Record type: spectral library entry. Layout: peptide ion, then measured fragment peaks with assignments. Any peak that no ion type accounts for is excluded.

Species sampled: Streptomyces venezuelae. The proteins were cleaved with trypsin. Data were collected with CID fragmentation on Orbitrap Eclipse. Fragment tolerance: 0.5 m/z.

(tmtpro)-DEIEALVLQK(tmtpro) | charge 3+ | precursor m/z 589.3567
346.75 8 y3^2+
434.36 14 y1-NH3
451.36 74 y1
452.48 11 y1 iso1
488.37 53 y6^2+ or b6^2+
537.91 100 b7^2+
561.39 7 y2-H2O
562.43 17 y2-NH3
579.52 41 y2
594.45 10 b8^2+
692.49 17 y3
693.46 6 y3 iso1
862.55 7 b5
1074.58 8 b7
Confidence: very strong, 99%

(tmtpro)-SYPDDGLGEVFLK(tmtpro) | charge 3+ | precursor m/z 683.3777
451.36 68 y1
452.39 9 y1 iso1
564.48 36 y2
565.44 7 y2 iso1
620.03 33 b9^2+
669.67 94 b10^2+
711.54 40 y3
712.52 11 y3 iso1
742.88 48 b11^2+
749.52 4 b4-H2O
799.74 100 b12^2+
810.69 9 y4
811.67 5 y4 iso1
1052.66 5 b7
1238.69 4 b9
Confidence: very strong, 99%

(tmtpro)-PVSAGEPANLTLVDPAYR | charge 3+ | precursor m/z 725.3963
501.38 4 b2
506.37 35 y4
507.36 6 y4 iso1
564.47 4 b9^2+
621.13 100 b10^2+
659.44 3 b4
662.57 38 b11-H2O^2+
665.47 10 y12^2+
671.50 13 b11^2+
716.48 10 b5
777.59 51 b13^2+
833.47 9 y7
845.57 22 b6
934.58 20 y8
935.58 2 y8 iso1
1013.65 2 b8
1047.67 3 y9
1240.70 2 b10
Confidence: very strong, 99%

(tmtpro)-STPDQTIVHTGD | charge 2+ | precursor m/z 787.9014
392.31 4 b1
411.21 15 y4-H2O
429.19 27 y4
493.37 6 b2
510.31 8 y5-H2O
528.28 15 y5
641.41 5 y6
642.43 57 b9^2+
692.91 75 b10^2+
705.42 26 b4
712.45 10 b11-H2O^2+
721.46 18 b11^2+
742.48 4 y7
778.97 94 p-H2O^2+
833.50 5 b5
852.47 4 y8-H2O
853.46 8 y8-NH3
870.52 8 y8
916.53 3 b6-H2O
934.56 10 b6
1029.58 4 b7-H2O
1047.68 44 b7
1064.65 2 y10-H2O
1082.60 7 y10
1118.74 3 a8
1128.69 2 b8-H2O
1146.74 100 b8
1147.57 5 b8 iso1
1183.66 3 y11
1413.78 4 a11
Confidence: very strong, 99%

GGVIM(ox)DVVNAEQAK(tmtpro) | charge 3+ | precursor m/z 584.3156
325.76 14 y3^2+
327.25 3 b4
451.37 67 y1
452.25 4 y1 iso1
482.80 37 y6^2+
486.91 6 b10^2+
522.43 41 y2
523.57 7 y2 iso1
532.30 25 y7^2+
542.45 9 b11-H2O^2+
551.37 17 b11^2+
615.42 29 b12^2+
639.42 3 y9^2+
650.90 100 b13^2+
688.39 20 b7
712.93 10 y10^2+
779.54 2 y4
787.47 33 b8
788.48 5 b8 iso1
901.50 9 b9
972.59 9 b10
1101.61 13 b11
Confidence: very strong, 99%